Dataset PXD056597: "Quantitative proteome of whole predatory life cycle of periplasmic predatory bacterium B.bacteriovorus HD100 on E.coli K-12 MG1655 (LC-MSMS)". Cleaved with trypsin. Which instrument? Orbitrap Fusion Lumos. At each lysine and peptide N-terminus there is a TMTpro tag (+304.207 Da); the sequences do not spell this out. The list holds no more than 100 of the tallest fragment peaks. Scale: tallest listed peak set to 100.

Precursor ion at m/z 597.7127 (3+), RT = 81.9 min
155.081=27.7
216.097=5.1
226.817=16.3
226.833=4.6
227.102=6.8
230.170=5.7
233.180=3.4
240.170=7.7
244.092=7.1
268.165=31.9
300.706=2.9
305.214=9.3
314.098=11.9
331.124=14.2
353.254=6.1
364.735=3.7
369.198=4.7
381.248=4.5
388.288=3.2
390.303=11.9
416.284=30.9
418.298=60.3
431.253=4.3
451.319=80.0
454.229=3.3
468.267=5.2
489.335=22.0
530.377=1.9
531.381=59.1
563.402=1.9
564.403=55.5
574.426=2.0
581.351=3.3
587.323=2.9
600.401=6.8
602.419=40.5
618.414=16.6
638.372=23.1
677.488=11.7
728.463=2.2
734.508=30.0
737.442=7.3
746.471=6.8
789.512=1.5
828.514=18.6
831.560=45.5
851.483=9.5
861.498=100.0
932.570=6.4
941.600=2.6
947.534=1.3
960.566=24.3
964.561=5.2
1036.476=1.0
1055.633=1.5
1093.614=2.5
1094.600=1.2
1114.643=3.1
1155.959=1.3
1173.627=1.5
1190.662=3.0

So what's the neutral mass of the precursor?
Using (m/z − 1.00728) × 3, the mass is 1790.116 Da.

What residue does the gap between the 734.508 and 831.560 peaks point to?
The difference is 97.052, which corresponds to proline (P), residue mass 97.053.

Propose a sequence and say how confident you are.
1. IISQDVPGLLK [0.99]

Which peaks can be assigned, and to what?
  155.081 PG internal
  216.097 SQ internal
  244.092 QD internal
  268.165 PGL internal
  305.214 whole tag
  331.124 SQD internal
  381.248 PGLL internal
  390.303 a(1)
  416.284 y(5) 2+
  418.298 b(1)
  451.319 y(1)
  531.381 b(2)
  564.403 y(2)
  600.401 b(3)-H2O
  618.414 b(3)
  677.488 y(3)
  728.463 b(4)-H2O
  734.508 y(4)
  746.471 b(4)
  831.560 y(5)
  861.498 b(5)
  932.570 a(6)
  960.566 b(6)
  1114.643 b(8)
Likely interfering peptide: LALPELNVGLVHGR [z=3] - y(3) 369.198, y(4) 468.267, b(2) 489.335, y(5) 581.351, b(3) 602.419, y(6) 638.372, y(7) 737.442, b(5) 828.514, y(8) 851.483, b(6) 941.600, y(9) 964.561, b(7) 1055.633, y(10) 1093.614, y(11) 1190.662